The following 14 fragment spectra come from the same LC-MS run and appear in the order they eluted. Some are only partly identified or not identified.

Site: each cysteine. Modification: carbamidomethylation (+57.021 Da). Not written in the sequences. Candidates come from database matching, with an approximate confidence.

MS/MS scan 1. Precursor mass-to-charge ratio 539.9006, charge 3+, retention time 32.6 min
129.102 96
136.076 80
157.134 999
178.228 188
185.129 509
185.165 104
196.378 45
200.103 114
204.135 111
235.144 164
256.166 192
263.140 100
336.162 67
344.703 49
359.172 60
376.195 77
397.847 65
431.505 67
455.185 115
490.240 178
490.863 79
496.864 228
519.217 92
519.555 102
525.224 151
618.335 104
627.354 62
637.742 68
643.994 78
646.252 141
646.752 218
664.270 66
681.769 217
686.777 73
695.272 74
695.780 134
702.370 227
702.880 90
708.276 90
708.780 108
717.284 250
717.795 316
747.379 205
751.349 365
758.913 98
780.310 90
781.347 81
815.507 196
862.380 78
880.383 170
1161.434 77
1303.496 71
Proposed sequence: ALAAGGYDVEKNNSR with an iron(III) ion in place of three protons (+52.911 Da); the site is not settled
Conf.: 90%
Ions assigned:
  136.08 immonium Y
  157.13 a2
  185.13 b2
  200.10 internal-AAG
  256.17 b3
  359.17 y3-NH3
  376.20 y3
  490.24 y4
  618.34 y5
  637.74 y11-NH3++
  646.25 y11++
  646.75 y11++ isotope
  681.77 y12++
  708.28 y13-H2O++
  708.78 y13-NH3++
  717.28 y13++
  747.38 y6

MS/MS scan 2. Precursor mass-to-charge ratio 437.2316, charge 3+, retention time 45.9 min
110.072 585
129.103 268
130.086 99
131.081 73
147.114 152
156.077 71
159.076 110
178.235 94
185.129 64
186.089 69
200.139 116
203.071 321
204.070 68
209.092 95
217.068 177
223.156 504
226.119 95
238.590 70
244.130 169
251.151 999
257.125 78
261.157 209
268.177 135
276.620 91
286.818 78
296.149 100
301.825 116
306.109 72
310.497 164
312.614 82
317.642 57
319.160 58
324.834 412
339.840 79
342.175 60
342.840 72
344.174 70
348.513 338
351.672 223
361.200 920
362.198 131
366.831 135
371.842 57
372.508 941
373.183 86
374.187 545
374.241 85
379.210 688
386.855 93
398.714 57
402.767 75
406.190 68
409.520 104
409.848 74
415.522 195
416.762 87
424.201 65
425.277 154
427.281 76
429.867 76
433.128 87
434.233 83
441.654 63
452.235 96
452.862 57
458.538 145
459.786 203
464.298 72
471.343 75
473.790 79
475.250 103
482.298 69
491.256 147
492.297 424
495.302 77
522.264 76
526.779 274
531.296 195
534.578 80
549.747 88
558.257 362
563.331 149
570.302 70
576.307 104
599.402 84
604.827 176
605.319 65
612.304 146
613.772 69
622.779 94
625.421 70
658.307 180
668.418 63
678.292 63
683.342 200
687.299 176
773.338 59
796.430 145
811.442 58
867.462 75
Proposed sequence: TGVANALAHRYH
Conf.: 90%
Monoisotopic mass: 1308.6687 Da; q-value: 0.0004; Protein match: Hemoglobin fetal subunit beta (P02081); Residues: 134-145; Order not shown by the fragments: R10-Y11
Ions assigned:
  110.07 immonium H
  131.08 a2
  156.08 y1
  159.08 b2
  342.18 y5++
  398.71 y6++
  434.23 y7++
  475.25 y3
  491.26 y8++
  526.78 y9++
  576.31 y10++
  604.83 y11++
  612.30 y4
  683.34 y5
  796.43 y6
  867.46 y7

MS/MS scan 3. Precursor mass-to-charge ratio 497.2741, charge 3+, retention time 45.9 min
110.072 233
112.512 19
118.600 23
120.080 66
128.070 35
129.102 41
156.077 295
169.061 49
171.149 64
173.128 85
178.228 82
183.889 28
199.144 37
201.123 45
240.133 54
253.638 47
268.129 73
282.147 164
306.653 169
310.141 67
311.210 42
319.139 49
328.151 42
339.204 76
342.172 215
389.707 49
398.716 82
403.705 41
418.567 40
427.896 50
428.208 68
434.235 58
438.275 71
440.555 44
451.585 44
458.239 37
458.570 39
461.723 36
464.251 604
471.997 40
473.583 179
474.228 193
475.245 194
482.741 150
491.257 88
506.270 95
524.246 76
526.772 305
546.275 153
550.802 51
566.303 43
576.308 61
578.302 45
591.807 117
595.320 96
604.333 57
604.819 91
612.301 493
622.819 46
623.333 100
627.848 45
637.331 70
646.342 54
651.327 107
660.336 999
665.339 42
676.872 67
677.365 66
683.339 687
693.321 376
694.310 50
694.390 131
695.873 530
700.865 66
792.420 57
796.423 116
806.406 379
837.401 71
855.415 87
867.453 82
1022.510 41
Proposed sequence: VVT[Dehydrated]GVANALAHRYH
Conf.: 90%
Monoisotopic mass: 1488.7950 Da; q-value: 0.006; Protein match: Hemoglobin fetal subunit beta (P02081); Residues: 132-145; Order not shown by the fragments: none
Ions assigned:
  110.07 immonium H
  156.08 y1
  171.15 a2
  199.14 b2
  240.13 internal-VT[Dehydrated]G
  306.65 y4++
  311.21 a4
  319.14 y2
  339.20 b4
  342.17 y5++
  398.72 y6++
  434.24 y7++
  438.28 b5
  464.25 y13+++
  475.25 y3
  482.74 y8-NH3++
  491.26 y8++
  526.77 y9++
  576.31 y10++
  604.82 y11++
  612.30 y4
  637.33 y12-H2O++
  646.34 y12++
  677.37 b8-NH3
  683.34 y5
  694.39 b8
  695.87 y13++
  796.42 y6
  867.45 y7

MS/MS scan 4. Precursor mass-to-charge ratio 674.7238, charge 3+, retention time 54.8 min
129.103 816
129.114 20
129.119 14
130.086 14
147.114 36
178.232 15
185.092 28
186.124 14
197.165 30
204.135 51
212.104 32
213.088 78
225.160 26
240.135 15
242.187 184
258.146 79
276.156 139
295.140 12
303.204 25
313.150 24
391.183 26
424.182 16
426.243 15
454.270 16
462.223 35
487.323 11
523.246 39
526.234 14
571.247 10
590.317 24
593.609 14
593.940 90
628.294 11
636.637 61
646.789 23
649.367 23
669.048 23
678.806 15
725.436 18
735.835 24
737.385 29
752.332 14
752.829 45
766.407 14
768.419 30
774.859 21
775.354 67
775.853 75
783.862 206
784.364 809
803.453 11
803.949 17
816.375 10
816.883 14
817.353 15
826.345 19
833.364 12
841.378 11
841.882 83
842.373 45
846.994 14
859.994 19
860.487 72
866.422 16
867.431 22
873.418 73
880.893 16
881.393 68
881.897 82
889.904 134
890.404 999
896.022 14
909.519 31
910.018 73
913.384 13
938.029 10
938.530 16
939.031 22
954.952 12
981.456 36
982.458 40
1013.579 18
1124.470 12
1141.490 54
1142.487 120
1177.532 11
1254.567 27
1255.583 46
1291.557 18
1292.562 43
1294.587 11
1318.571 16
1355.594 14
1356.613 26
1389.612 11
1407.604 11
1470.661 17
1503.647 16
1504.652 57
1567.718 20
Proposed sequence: RQVLLN[Deamidated]GVQPSRADALVGK
Conf.: 65%
Lower-ranked matches: another sequence or form, probability 35%
Ions assigned:
  129.10 y1-H2O
  129.11 a1
  130.09 y1-NH3
  147.11 y1
  186.12 y2-H2O
  204.14 y2
  303.20 y3
  487.32 y5
  649.37 y13++
  669.05 p-NH3+++
  725.44 b6
  768.42 b14++
  803.95 b15++
  860.49 b16++
  910.02 b17++
  938.53 b18++
  939.03 b18++ isotope
  1013.58 y10

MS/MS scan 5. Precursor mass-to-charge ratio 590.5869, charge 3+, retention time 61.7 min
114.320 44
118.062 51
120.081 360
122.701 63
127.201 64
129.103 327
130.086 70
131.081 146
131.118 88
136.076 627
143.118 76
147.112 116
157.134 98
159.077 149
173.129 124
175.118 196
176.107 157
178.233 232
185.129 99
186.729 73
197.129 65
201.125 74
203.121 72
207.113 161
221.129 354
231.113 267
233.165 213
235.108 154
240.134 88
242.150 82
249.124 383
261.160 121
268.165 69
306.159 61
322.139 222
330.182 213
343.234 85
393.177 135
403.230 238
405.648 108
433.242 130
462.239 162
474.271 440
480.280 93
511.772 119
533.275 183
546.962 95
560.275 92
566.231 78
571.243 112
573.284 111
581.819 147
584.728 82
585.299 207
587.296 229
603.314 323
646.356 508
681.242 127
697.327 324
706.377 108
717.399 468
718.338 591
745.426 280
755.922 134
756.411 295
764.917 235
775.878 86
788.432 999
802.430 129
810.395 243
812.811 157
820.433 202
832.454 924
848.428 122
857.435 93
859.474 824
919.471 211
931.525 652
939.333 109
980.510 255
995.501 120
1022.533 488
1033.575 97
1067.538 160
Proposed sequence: KQELEEELDEAVER plus an iron(III) ion in place of three protons (+52.911 Da), site not determined
Conf.: 90%
Protein match: Neuroendocrine convertase 2 (Pcsk2, P21661); Residues: 615-628
Ions assigned:
  120.08 b2-H2O++
  175.12 y1
  240.13 b2-NH3
  403.23 y3
  405.65 b6++
  474.27 y4
  585.30 y5-H2O
  603.31 y5
  681.24 b5
  718.34 y6
  812.81 y13-NH3++
  939.33 b7

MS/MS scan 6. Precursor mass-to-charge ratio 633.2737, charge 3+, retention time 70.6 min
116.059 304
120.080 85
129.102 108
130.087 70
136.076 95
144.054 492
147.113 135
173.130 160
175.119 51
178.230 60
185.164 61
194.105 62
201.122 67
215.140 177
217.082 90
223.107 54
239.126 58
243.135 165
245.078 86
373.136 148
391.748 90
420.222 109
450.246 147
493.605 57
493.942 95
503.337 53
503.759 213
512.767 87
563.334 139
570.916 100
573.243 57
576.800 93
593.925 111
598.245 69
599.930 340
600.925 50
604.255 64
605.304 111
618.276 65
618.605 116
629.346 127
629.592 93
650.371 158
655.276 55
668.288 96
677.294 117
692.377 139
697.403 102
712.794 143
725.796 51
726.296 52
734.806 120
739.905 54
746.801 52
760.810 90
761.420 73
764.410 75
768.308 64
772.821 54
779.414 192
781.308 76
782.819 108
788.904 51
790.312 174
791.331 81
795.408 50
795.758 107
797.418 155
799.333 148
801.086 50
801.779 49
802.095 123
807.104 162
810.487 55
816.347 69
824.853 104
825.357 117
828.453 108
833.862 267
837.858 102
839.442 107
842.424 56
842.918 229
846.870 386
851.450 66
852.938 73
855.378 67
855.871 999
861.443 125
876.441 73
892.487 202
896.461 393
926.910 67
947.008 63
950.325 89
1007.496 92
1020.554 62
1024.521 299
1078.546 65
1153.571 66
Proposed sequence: TSLEDFYLDEERTVK with an iron(III) ion in place of three protons (+52.911 Da) (unlocalised)
Conf.: 40%
Lower-ranked matches: another sequence or form, probability 60%
Ions assigned:
  120.08 immonium F
  129.10 y1-H2O
  130.09 y1-NH3
  136.08 immonium Y
  147.11 y1
  503.34 y4
  576.80 y9++
  725.80 y11-NH3++
  726.30 y11-NH3++ isotope
  761.42 y6
  790.31 y12-NH3++
  855.38 y13++
  876.44 y7

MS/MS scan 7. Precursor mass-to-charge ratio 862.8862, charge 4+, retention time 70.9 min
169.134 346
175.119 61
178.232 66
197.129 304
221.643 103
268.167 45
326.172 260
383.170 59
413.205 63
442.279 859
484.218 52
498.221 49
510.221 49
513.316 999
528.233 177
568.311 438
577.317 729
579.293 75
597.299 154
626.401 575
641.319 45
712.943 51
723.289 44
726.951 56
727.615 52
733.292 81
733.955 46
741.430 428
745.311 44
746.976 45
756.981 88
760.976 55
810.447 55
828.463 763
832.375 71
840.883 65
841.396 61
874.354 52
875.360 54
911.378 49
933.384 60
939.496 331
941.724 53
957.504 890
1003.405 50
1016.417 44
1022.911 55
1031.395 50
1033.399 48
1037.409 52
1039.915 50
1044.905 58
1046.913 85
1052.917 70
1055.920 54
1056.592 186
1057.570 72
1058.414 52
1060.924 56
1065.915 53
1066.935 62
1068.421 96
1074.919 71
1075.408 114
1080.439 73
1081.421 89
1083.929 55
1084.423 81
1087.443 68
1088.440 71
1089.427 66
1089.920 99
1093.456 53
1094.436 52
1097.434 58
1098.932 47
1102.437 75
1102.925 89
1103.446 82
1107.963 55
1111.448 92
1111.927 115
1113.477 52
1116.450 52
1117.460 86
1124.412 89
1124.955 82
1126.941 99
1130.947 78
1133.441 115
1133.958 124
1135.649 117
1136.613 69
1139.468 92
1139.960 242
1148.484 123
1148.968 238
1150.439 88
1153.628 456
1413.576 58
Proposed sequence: SGTHTLPVEQGDM[Oxidation]QGHFSMSVPVESDIAPVAR with an iron(III) ion in place of three protons (+52.911 Da); the site is not settled
Conf.: 20%
Lower-ranked matches: SGTHTLPVEQGDMQGHFSM[Oxidation]SVPVESDIAPVAR and an iron(III) ion in place of three protons (+52.911 Da), position not fixed by the fragments, probability 20%; another sequence or form, probability 60%
The fragments leave the site open.
Ions assigned (best match):
  169.13 internal-PV-CO
  175.12 y1
  197.13 internal-PV
  221.64 y4++
  268.17 internal-APV
  326.17 internal-PVE
  383.17 b4
  413.21 internal-PVES
  442.28 y4
  484.22 b5
  513.32 y5
  528.23 internal-PVESD
  568.31 y11-H2O++
  577.32 y11++
  579.29 b6-H2O
  597.30 b6
  626.40 y6
  641.32 internal-PVESDI
  741.43 y7
  810.45 y8-H2O
  828.46 y8
  874.35 b24+++
  939.50 y9-H2O
  941.72 b26+++
  957.50 y9
  1089.92 b20-H2O++
  1098.93 b20++
  1103.45 b10
  1153.63 y11

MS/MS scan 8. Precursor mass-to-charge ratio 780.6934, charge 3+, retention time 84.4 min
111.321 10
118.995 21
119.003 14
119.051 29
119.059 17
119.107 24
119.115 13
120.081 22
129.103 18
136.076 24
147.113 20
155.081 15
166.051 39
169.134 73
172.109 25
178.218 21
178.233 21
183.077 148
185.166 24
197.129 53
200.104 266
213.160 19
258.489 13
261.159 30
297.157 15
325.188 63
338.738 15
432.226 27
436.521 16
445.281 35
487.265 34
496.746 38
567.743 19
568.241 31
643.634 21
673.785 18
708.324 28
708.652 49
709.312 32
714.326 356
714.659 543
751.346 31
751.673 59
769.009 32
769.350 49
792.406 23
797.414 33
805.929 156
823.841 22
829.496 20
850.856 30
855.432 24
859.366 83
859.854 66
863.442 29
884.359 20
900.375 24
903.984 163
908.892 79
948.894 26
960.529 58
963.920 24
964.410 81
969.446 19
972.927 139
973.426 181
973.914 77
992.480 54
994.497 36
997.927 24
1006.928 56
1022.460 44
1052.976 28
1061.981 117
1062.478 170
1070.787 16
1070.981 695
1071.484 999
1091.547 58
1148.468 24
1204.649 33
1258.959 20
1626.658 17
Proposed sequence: AQPVQVAEGSEPDSFWEALGGK with a potassium ion in place of a proton (+37.956 Da); the site is not settled
Conf.: 40%
Lower-ranked matches: another sequence or form, probability 60%
Ions assigned:
  120.08 immonium F
  129.10 y1-H2O
  147.11 y1
  172.11 a2
  183.08 b2-NH3
  200.10 b2
  261.16 y3
  297.16 b3
  325.19 internal-QPV
  445.28 y5
  714.33 y20+++
  714.66 y20+++ isotope
  823.84 y15++
  850.86 y16-NH3++
  859.37 y16++
  900.38 y17-NH3++
  908.89 y17++
  963.92 y18-H2O++
  964.41 y18-NH3++
  972.93 y18++
  973.43 y18++ isotope
  994.50 y9
  1022.46 y19++
  1061.98 y20-H2O++
  1062.48 y20-NH3++
  1070.98 y20++
  1071.48 y20++ isotope

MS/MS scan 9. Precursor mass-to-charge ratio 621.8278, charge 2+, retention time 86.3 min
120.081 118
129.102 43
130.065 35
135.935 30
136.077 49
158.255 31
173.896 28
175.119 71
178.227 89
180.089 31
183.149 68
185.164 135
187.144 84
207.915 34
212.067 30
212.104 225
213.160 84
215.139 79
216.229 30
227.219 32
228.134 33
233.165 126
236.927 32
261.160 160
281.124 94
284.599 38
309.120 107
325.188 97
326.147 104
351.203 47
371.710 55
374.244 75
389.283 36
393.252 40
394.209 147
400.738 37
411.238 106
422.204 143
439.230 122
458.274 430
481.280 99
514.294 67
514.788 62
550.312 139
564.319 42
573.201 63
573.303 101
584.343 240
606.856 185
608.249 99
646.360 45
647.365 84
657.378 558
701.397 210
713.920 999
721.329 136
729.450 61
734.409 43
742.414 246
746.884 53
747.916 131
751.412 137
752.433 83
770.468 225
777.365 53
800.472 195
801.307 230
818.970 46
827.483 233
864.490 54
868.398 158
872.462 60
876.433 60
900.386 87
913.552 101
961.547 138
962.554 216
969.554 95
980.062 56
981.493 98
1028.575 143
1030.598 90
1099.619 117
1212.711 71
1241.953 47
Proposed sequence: FLLFLTGCDR with an M+1 precursor
Conf.: 75%
Lower-ranked matches: another sequence or form, probability 25%
Ions assigned:
  120.08 immonium F
  175.12 y1
  233.17 a2
  261.16 b2
  374.24 b3
  608.25 y5
  721.33 y6
  868.40 y7

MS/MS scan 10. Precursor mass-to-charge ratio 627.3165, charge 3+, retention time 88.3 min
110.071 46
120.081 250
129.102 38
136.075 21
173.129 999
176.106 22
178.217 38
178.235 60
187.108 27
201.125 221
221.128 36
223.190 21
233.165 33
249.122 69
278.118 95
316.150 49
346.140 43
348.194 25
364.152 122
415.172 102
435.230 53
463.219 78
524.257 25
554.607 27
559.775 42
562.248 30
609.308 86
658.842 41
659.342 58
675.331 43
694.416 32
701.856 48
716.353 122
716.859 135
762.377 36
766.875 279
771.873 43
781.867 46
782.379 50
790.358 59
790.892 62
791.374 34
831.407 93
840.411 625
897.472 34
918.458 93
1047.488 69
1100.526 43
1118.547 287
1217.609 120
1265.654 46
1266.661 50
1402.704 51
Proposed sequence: SLFTDVVAEKDLFHCV
Conf.: 99%
Monoisotopic mass: 1878.9186 Da; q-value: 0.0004; Protein match: Alpha-2-macroglobulin (A2M, Q7SIH1); Residues: 72-87; Order not shown by the fragments: S1-L2, C15-V16
Ions assigned:
  110.07 immonium H
  120.08 immonium F
  173.13 a2
  201.13 b2
  221.13 internal-FT-CO
  249.12 internal-FT
  278.12 y2
  316.15 internal-TDV
  346.14 internal-FTD-H2O
  348.19 b3
  364.15 internal-FTD
  415.17 y3
  463.22 internal-FTDV
  524.26 y8++
  559.78 y9++
  562.25 y4
  609.31 y10++
  658.84 y11++
  659.34 y11++ isotope
  675.33 y5
  716.35 y12++
  716.86 y12++ isotope
  766.88 y13++
  790.36 y6
  831.41 y14-H2O++
  840.41 y14++
  918.46 y7
  1047.49 y8
  1100.53 y9-H2O
  1118.55 y9
  1217.61 y10

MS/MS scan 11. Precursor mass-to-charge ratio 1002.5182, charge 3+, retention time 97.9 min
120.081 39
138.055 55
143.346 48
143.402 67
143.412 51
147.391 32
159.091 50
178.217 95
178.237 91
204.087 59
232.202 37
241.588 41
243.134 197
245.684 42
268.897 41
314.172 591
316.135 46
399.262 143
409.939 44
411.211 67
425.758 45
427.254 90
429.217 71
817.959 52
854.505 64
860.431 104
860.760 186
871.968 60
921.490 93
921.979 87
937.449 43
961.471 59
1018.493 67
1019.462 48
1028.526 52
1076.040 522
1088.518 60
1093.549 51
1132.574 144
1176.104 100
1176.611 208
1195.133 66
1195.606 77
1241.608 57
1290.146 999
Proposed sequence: LEAIPMSLPPDVEFNRPFLCILYDR
Conf.: 90%
Monoisotopic mass: 3004.5191 Da; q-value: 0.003; Protein match: Alpha-1-antiproteinase (SERPINA1, P34955); Residues: 375-399; Order not shown by the fragments: L1-E2, P9-D11, V12-R25
Ions assigned:
  120.08 immonium F
  243.13 b2
  314.17 b3
  316.14 internal-PMS
  399.26 a4
  427.25 b4
  429.22 internal-IPMS
  921.49 y14++
  1018.49 y16-H2O++
  1076.04 y17++
  1132.57 y18++
  1176.10 y19++
  1176.61 y19++ isotope
  1241.61 y20++
  1290.15 y21++

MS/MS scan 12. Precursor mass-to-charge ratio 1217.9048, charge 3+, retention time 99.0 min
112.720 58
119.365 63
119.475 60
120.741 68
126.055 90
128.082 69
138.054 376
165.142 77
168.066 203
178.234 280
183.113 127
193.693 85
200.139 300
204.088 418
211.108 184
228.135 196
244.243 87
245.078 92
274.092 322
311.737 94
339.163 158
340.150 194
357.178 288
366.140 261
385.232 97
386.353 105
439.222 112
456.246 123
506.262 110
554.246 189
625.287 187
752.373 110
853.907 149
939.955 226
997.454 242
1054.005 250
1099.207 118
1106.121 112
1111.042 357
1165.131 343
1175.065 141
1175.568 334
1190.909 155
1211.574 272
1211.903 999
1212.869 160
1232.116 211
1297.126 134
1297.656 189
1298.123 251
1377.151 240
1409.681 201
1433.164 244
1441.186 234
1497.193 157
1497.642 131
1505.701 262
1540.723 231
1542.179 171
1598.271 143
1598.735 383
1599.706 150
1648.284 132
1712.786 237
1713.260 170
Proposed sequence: QVEVDAQQCMLEILDTAGTEQFTAM[Oxidation]RDLYMK with an M+1 precursor
Conf.: 45%
Lower-ranked matches: QVEVDAQQCMLEILDTAGTEQFTAMRDLYM[Oxidation]K with an M+1 precursor, probability 40%; another sequence or form, probability 15%
The fragments leave the site open.
Protein match: Ras-related protein Rap-1b (Rap1b, Q99JI6); Residues: 43-73
Ions assigned (best match):
  200.14 a2
  211.11 b2-NH3
  228.14 b2
  339.16 b3-H2O
  340.15 b3-NH3
  357.18 b3
  439.22 b4-NH3
  456.25 b4
  554.25 b5-NH3
  625.29 b6-NH3
  752.37 b7-H2O
  853.91 y14++
  939.96 y16++
  997.45 y17++
  1054.01 y18++
  1175.07 y20++
  1175.57 y20++ isotope
  1211.57 p-H2O+++
  1211.90 p-NH3+++
  1297.13 y22++
  1377.15 y23++
  1441.19 y24++
  1540.72 y26++

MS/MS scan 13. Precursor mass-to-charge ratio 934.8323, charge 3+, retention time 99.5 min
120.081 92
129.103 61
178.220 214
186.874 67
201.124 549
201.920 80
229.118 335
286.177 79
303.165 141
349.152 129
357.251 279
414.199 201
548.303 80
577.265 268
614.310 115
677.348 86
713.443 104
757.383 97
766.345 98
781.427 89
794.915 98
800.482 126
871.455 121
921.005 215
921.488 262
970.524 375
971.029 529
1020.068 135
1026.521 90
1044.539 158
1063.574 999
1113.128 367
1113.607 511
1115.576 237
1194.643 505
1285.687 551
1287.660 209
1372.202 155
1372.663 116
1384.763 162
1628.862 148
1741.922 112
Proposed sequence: DLGQYVSVVVLDEVGLAEDSPKMPLK with an M+1 precursor
Conf.: 99%
Monoisotopic mass: 2800.4568 Da; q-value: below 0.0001; Protein match: E3 ubiquitin-protein ligase RNF213 (Rnf213, E9Q555); Residues: 2794-2819; Order not shown by the fragments: D1-L2, G3-Q4, L11-E13, G15-L16, E18-D19, P21-M23, P24-K26
Ions assigned:
  129.10 y1-H2O
  201.12 a2
  229.12 b2
  286.18 internal-VSV
  349.15 internal-GQY
  357.25 y3
  414.20 b4
  577.27 b5
  713.44 y6
  800.48 y7
  871.46 y16++
  921.01 y17++
  970.52 y18++
  971.03 y18++ isotope
  1020.07 y19++
  1026.52 y9-H2O
  1044.54 y9
  1063.57 y20++
  1113.13 y21++
  1115.58 y10
  1194.64 y22++
  1285.69 y12
  1384.76 y13
  1741.92 y16

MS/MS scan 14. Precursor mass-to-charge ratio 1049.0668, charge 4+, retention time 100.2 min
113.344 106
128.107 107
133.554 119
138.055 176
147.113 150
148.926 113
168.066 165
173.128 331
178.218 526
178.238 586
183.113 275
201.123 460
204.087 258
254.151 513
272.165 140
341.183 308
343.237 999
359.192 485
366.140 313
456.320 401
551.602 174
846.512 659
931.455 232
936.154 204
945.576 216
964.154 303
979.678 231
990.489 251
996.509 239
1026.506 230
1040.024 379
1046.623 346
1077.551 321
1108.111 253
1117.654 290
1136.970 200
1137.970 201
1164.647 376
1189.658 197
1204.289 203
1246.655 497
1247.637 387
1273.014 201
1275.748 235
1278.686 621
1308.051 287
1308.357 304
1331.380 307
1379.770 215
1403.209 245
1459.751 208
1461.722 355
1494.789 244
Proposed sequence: none found

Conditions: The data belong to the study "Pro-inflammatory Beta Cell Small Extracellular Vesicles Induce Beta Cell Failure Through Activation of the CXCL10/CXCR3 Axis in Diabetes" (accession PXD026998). In terms of species, the sample is from Mus musculus. Sample conditions: strain: MIN6; material: small extracellular vesicles from beta cells; treatment: pro-inflammatory cytokines. Proteins were cut into peptides with trypsin. Setup: Orbitrap Fusion Lumos, HCD.